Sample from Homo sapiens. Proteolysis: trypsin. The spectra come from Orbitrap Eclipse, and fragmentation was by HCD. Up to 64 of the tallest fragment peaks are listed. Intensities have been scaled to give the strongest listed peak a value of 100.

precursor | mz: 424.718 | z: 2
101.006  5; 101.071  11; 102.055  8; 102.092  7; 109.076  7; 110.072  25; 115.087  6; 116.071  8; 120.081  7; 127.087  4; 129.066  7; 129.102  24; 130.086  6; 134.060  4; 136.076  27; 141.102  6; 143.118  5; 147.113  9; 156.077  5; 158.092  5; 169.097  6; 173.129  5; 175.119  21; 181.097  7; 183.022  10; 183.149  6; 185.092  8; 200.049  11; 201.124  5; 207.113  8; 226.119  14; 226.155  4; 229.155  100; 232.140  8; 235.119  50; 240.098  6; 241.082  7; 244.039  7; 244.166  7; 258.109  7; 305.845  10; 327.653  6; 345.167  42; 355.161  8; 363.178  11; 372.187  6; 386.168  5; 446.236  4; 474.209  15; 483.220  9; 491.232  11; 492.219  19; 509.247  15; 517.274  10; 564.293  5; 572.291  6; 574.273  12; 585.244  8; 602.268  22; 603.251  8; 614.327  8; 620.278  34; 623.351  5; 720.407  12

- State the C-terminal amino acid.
  Leucine or isoleucine (L/I).

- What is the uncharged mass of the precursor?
  Using (m/z − 1.00728) × 2, the mass is 847.421 Da.

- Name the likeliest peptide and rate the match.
  HPQEQPL (very likely, 85%)

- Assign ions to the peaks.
  101.07 -> Imm-Q, 102.06 -> Imm-E, 110.07 -> Imm-H, 226.12 -> int(PQ), 229.16 -> y2, 235.12 -> b2, 240.10 -> int(QE-H2O), 258.11 -> int(QE), 345.17 -> b3-H2O, 355.16 -> int(PQE), 363.18 -> b3, 386.17 -> int(QEQ), 474.21 -> b4-H2O, 483.22 -> int(PQEQ), 492.22 -> b4, 602.27 -> b5-H2O, 603.25 -> b5-NH3, 620.28 -> b5

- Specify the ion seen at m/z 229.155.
  m/z 229.155 is due to y2, that is, the last 2 residues (PL), charge 1+.

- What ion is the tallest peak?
  The ion observed at m/z 229.155 is y2. It represents the last 2 residues (PL), charge 1+.